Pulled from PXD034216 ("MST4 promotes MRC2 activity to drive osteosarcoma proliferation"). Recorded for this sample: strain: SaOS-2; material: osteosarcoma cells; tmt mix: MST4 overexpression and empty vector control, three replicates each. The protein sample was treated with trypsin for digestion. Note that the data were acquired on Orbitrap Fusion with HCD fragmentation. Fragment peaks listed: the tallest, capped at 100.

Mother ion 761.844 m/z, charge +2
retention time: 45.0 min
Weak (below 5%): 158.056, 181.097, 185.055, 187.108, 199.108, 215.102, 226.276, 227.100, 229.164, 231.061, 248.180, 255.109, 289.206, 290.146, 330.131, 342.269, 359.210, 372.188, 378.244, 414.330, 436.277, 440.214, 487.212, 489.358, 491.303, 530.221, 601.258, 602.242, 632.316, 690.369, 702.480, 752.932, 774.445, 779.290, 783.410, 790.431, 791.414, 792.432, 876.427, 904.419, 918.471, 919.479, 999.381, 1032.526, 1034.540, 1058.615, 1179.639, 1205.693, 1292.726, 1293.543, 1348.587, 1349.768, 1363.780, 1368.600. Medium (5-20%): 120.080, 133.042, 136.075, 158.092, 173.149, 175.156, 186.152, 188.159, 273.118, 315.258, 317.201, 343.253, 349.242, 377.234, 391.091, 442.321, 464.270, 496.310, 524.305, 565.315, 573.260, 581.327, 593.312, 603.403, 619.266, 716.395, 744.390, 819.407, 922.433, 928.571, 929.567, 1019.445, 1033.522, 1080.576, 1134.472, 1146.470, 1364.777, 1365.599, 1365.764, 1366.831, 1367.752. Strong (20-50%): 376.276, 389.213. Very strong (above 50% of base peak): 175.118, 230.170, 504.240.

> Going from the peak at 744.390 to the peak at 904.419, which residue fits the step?
It works out to 160.029, which fits cysteine (C) with carbamidomethylation (residue mass 160.031).

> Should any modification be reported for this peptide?
Yes, record a TMT 6/10/11-plex tag on the N-terminus, carbamidomethylation on C5 and deamidation on N6.

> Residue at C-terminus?
Arginine, i.e. R.

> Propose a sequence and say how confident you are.
1. [TMT6plex]-FFGYC[Carbamidomethyl]N[Deamidated]DVDR | firm, 99%

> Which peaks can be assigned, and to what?
immonium F 120.080
immonium C(cam) 133.042
immonium Y 136.075
y1-NH3 158.092
y1 175.118
internal DV-CO 187.108
internal DV 215.102
intact tag 230.170
internal N[Deamidated]D 231.061
y2-NH3 273.118
y2 290.146
internal N[Deamidated]DV 330.131
a1 349.242
y3-NH3 372.188
b1 377.234
y3 389.213
internal C[Carbamidomethyl]N[Deamidated]D 391.091
y4-NH3 487.212
a2 496.310
y4 504.240
b2 524.305
b3 581.327
y5-H2O 601.258
y5-NH3 602.242
y5 619.266
a4 716.395
b4 744.390
y6 779.290
a5 876.427
b5 904.419
y8 999.381
b6 1019.445
b7 1134.472

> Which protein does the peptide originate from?
COX assembly mitochondrial protein 2 homolog (CMC2, Q9NRP2), residues 33 to 42.

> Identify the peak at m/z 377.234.
m/z 377.234 corresponds to b1, i.e. the first residue (F), charge 1+.

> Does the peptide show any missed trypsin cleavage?
No missed sites.